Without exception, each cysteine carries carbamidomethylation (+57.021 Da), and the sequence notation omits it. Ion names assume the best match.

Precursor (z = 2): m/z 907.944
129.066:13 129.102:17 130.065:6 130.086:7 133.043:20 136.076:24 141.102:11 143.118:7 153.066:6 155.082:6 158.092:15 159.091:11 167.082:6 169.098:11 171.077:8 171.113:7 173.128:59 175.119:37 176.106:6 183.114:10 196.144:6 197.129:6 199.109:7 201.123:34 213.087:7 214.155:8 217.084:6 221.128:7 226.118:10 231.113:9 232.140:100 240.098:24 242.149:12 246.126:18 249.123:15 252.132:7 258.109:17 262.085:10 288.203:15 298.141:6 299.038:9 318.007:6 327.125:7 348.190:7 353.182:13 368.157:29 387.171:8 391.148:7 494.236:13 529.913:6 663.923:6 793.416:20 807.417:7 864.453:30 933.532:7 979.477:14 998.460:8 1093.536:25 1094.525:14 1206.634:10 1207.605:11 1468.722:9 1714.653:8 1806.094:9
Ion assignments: 175.119 = y1 +R, 232.140 = y2 +G, 494.236 = y4 +FD, 793.416 = y7 +SLV, 864.453 = y8 +A, 979.477 = y9 +D, 1093.536 = y10 +N, 1206.634 = y11 +L, 201.123 = b2 +SL, 348.190 = b3 +F, 1468.722 = b13, 158.092 = y1-17, 183.114 = b2-18, 173.128 = a2, 221.128 = int(FT-28), 231.113 = int(FT-18), 249.123 = int(FT), 262.085 = int(TC), 133.043 = immonium C(cam)
Candidate peptides:
#1 SLFTCLNDASLVFDGR [99%]
PTMs: only the fixed ones
Elemental formula: C79H123N21O26S
Explained intensity: 50%
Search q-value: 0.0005
From protein: Cilia- and flagella-associated protein 61 (CFAP61, A8IF44)
Residues: 884-899
Neutral mass: 1813.873 Da
Order not fixed by the main ion series: S1-L2, T4-C5, S10-V12

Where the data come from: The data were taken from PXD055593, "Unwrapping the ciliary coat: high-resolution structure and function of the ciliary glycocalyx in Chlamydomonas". The sample was taken from Chlamydomonas reinhardtii. The sample: strain: M32; genotype: wild type; material: isolated cilia. Proteins were digested with trypsin. Spectra from Q Exactive HF, fragmentation method HCD.